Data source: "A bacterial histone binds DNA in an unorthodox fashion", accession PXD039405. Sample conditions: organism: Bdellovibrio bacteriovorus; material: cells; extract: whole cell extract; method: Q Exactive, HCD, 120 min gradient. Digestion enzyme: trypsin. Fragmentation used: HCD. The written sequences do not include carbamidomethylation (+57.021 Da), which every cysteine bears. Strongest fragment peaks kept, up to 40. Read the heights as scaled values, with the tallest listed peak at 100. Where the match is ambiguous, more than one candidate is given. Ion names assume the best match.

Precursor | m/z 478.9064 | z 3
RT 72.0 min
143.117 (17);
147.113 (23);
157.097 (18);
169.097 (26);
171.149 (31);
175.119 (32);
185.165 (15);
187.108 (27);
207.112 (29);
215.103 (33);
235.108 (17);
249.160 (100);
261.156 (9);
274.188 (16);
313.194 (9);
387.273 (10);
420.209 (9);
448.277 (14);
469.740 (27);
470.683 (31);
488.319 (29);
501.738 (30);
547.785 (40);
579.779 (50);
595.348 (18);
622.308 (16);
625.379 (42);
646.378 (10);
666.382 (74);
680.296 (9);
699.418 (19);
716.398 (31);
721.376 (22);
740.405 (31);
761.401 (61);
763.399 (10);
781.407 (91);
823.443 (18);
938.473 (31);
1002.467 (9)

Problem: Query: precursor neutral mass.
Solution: Mass (neutral) 1433.697 Da, computed as (m/z − 1.00728) × 3.

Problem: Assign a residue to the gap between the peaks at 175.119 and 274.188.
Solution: The separation is 99.069, consistent with valine (V) at residue mass 99.068.

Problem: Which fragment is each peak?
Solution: 175.12 y1+ +R | 274.19 y2+ +V | 387.27 y3+ +L | 488.32 y4+ +T | 625.38 y5+ +H | 313.19 y5++ | 740.41 y6+ +D | 1002.47 y8+ +DM[Oxidation] | 501.74 y8++ | 579.78 y10++ +GV | 823.44 y7-CH4SO+ | 938.47 y8-CH4SO+ | 469.74 y8-CH4SO++ | 547.79 y10-CH4SO++ | 249.16 a2+

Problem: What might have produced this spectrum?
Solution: YIGVDM[Oxidation]DHTLVR
How sure: firm

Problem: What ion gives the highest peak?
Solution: What appears at m/z 249.160 is a2+, namely the first 2 residues (YI), charge 1+, minus CO.

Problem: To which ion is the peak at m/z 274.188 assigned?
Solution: Ion y2+ is the peak at m/z 274.188: the last 2 residues (VR), charge 1+.

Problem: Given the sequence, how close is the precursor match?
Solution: A theoretical m/z of 478.9064 puts the error at 0.0 ppm.